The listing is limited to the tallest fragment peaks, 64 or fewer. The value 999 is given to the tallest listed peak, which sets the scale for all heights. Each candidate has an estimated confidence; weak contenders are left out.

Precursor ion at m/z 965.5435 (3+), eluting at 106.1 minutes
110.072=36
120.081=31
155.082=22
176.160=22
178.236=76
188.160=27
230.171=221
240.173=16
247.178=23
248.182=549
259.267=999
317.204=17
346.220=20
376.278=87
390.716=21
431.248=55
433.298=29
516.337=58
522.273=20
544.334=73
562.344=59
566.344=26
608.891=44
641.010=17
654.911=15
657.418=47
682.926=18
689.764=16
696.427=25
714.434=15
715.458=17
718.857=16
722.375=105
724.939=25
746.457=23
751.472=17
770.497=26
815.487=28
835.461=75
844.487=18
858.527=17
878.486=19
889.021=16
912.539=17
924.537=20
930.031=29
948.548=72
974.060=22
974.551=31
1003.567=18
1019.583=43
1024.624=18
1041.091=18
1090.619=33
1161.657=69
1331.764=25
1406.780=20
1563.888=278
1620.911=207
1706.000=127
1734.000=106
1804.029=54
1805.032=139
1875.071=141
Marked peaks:
* 120.081 = imm F
* 230.171 = tag ion
* 376.278 = y1+
* 544.334 = y3-H2O+
* 562.344 = y3+
* 722.375 = y4+
* 835.461 = y5+
* 948.548 = y6+
* 1019.583 = y7+
* 1090.619 = y8+
* 1161.657 = y9+
* 1331.764 = y11+
Proposed peptide: TK(tmt)SNLIGTSLFGDGIAAALLC(cam)GEK(tmt)
Estimated probability: 0.90
Chemical formula: C122[13C]8H218N30[15N]2O39S; Calculated mass: 2893.5989 Da; Precursor error: +3.4 ppm; Bonds covered: 9 of 23; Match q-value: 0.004; Precursor neutral mass: 2893.609 Da; Order not shown by the fragments: T1-D13, G14-I15, G22-E23

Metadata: Biological source: Bacillus subtilis PY79. Experimental condition: strain: PY79; material: mature spores; extract: high pH reversed-phase peptide fraction; fraction: 8. Proteolytic enzyme: trypsin. Data were collected on Orbitrap Fusion.